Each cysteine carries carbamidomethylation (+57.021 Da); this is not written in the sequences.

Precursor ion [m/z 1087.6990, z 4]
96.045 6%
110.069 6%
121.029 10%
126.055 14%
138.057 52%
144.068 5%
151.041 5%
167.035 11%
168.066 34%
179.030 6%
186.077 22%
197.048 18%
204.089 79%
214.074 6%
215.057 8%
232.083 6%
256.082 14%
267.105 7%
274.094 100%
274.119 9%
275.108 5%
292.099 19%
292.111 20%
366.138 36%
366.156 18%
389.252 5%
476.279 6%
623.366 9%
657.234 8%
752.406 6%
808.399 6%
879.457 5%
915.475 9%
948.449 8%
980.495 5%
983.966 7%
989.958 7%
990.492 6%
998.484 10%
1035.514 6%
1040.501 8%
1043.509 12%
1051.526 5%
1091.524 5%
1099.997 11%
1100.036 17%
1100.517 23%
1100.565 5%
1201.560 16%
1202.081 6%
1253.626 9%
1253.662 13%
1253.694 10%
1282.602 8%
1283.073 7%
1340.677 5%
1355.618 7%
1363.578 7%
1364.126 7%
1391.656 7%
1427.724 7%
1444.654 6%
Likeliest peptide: HENTSSSPIQYEFSLTR with an N-glycan of about 2352 Da, composition not settled (0.90)
Precursor neutral mass: 4346.767 Da
Ions assigned:
- imm(H), 110.07
- HexNAc fragment oxonium, 138.06
- HexNAc fragment oxonium, 144.07
- HexNAc-2H2O oxonium, 168.07
- HexNAc-H2O oxonium, 186.08
- HexNAc oxonium, 204.09
- b2, 267.11
- NeuAc-H2O oxonium, 274.09
- NeuAc oxonium, 292.10
- HexHexNAc oxonium, 366.14
- y3, 389.25
- y4, 476.28
- HexHexNAcNeuAc oxonium, 657.23
- y6, 752.41
- y14^2, 808.40
- y7, 915.48
- Y0^2, 998.48
- y8, 1043.51
- Y1^2, 1100.00
- Y2^2, 1201.56
- y10, 1253.66
- Y3^2, 1282.60
- y11, 1340.68
- y12, 1427.72
- Y5^2, 1444.65

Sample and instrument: The sample was obtained from Homo sapiens. The sample: strain: TIG-120; material: dermal fibroblast cells. Proteins were proteolysed with trypsin. The spectra were recorded on TripleTOF 5600.